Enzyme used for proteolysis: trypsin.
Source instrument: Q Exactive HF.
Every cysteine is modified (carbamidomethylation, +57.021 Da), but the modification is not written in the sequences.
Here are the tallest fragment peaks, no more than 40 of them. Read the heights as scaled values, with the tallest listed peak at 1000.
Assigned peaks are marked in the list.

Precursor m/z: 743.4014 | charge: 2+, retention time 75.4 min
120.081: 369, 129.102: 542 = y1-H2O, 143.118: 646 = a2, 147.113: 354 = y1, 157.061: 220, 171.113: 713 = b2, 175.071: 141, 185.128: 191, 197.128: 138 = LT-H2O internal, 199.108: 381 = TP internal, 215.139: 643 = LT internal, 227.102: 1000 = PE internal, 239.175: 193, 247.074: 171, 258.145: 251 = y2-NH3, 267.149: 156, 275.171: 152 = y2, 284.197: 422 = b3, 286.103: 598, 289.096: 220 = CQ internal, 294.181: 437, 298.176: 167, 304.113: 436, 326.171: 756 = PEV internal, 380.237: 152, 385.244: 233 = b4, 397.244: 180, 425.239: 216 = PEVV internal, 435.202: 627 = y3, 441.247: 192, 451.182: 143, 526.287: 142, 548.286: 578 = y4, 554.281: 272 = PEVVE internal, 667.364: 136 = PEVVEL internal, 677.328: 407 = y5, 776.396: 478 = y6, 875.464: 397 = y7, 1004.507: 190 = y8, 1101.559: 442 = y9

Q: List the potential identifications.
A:
1. GLLTPEVVELCQK	0.99